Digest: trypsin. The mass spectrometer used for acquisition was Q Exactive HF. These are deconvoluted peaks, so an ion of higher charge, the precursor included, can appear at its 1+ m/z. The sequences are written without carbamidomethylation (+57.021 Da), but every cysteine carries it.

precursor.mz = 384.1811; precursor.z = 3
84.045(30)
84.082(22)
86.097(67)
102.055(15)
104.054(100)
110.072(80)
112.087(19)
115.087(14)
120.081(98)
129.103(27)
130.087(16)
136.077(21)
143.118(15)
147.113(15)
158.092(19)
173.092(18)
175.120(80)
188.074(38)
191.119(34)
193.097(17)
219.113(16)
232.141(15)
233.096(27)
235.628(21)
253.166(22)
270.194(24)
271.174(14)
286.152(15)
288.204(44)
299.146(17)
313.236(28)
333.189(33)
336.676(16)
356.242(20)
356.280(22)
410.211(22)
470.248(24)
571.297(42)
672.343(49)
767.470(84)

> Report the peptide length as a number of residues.
Number of residues: 10.

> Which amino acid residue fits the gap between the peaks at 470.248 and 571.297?
The observed gap, 101.049, agrees with the residue mass of threonine (T), 101.048.

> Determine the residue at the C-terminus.
Arginine (R)

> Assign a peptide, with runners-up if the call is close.
MEAFTTHTGR, firm, 99%

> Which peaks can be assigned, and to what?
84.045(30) imm E-H2O
84.082(22) ?
86.097(67) ?
102.055(15) imm E
104.054(100) imm M
110.072(80) imm H
112.087(19) imm R-NH3
115.087(14) ?
120.081(98) imm F
129.103(27) ?
130.087(16) ?
136.077(21) ?
143.118(15) ?
147.113(15) ?
158.092(19) y(1)-NH3
173.092(18) ?
175.120(80) y(1)
188.074(38) ?
191.119(34) AF-CO internal
193.097(17) ?
219.113(16) AF internal
232.141(15) y(2)
233.096(27) a(2)
235.628(21) y(4)++
253.166(22) ?
270.194(24) ?
271.174(14) ?
286.152(15) y(5)++
288.204(44) ?
299.146(17) ?
313.236(28) ?
333.189(33) y(3)
336.676(16) y(6)++
356.242(20) ?
356.280(22) ?
410.211(22) y(7)++
470.248(24) y(4)
571.297(42) y(5)
672.343(49) y(6)
767.470(84) ?

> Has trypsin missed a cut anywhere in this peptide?
Count: 0.